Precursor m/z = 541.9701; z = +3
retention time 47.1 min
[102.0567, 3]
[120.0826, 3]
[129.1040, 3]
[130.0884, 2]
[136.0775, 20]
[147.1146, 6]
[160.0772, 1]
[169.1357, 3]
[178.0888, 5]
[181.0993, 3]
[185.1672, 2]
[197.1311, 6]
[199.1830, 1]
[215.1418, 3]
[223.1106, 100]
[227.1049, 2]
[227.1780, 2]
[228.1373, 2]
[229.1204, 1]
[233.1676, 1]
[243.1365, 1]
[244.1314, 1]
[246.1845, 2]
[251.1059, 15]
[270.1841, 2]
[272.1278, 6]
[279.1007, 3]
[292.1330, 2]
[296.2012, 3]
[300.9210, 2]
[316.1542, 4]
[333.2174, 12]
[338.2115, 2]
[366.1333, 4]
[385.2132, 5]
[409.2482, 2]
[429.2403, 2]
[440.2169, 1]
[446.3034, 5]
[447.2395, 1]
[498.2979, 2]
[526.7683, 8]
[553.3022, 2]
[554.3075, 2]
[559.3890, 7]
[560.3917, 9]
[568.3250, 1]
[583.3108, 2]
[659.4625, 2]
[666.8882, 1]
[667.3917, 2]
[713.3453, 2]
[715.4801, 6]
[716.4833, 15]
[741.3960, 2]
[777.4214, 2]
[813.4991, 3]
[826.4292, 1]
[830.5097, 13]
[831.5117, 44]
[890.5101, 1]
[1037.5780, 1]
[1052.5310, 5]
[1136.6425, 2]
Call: YQPVVFLDATTGK[Carbamidomethyl]K
ID confidence: very low
Close rivals: YQPVVFLD[Carbamidomethyl]ATTGKK - very low
Observed mass: 1622.888 Da
Labelled peaks for the first candidate:
m/z 120.0826: imm(F)
m/z 129.1040: y1-H2O
m/z 130.0884: y1-NH3
m/z 136.0775: imm(Y)
m/z 147.1146: y1
m/z 292.1330: b2
m/z 666.8882: y12(2+)
m/z 667.3917: y12(2+) 13C
m/z 777.4214: y7
m/z 890.5101: y8
m/z 1037.5780: y9
m/z 1136.6425: y10

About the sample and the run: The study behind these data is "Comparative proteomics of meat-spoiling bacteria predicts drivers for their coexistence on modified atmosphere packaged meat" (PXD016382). Sample details: material: bacterial cells; medium: meat simulation medium; time: exponential growth phase. Protease: trypsin. Data were collected with HCD fragmentation on Q Exactive HF-X.